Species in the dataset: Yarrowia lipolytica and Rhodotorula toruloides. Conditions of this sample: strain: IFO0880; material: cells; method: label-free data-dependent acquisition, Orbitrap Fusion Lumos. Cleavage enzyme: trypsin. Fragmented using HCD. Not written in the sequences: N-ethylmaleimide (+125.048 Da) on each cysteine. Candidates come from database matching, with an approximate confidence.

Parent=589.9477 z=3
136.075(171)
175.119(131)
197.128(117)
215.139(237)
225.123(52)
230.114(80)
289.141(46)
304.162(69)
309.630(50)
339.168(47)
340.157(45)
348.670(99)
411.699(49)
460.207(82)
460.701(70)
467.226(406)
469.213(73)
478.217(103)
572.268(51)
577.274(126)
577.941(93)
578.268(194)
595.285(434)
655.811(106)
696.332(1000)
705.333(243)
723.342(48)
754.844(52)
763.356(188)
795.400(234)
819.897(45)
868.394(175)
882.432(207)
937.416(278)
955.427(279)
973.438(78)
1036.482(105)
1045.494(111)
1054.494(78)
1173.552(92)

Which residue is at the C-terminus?
Arginine (R).

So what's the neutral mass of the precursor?
M = (m/z − 1.00728) × 3 = 1766.821 Da.

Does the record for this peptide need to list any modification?
No, nothing to report.

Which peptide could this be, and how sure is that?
{"ELNTHQYSVTQYER": "99%"}

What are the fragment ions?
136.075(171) Y immonium
175.119(131) y1
197.128(117) ?
215.139(237) a2
225.123(52) b2-H2O
230.114(80) int. TQ
289.141(46) b5-H2O^2
304.162(69) y2
309.630(50) ?
339.168(47) b3-H2O
340.157(45) ?
348.670(99) y5^2
411.699(49) ?
460.207(82) ?
460.701(70) ?
467.226(406) y3
469.213(73) ?
478.217(103) b8-H2O^2
572.268(51) ?
577.274(126) b5-H2O
577.941(93) ?
578.268(194) ?
595.285(434) b5
655.811(106) y10^2
696.332(1000) y5
705.333(243) b6-H2O
723.342(48) b6
754.844(52) y12-NH3^2
763.356(188) y12^2
795.400(234) y6
819.897(45) y13^2
868.394(175) b7-H2O
882.432(207) y7
937.416(278) ?
955.427(279) b8-H2O
973.438(78) b8
1036.482(105) ?
1045.494(111) y8
1054.494(78) b9-H2O
1173.552(92) b10

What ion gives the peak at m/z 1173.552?
m/z 1173.552 is due to b10, that is, the first 10 residues (ELNTHQYSVT), charge 1+.

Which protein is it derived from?
Cell cycle checkpoint protein rad17 (Rt10032_c14g5241, A0A511KNX7, Rhodotorula toruloides), residues 326 to 339; the same sequence is also encoded elsewhere (other genes: 2).

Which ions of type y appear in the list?
y1, y2, y3, y5, y6, y7, y8, y10, y12 and y13.

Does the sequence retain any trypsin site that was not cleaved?
Missed sites: 0.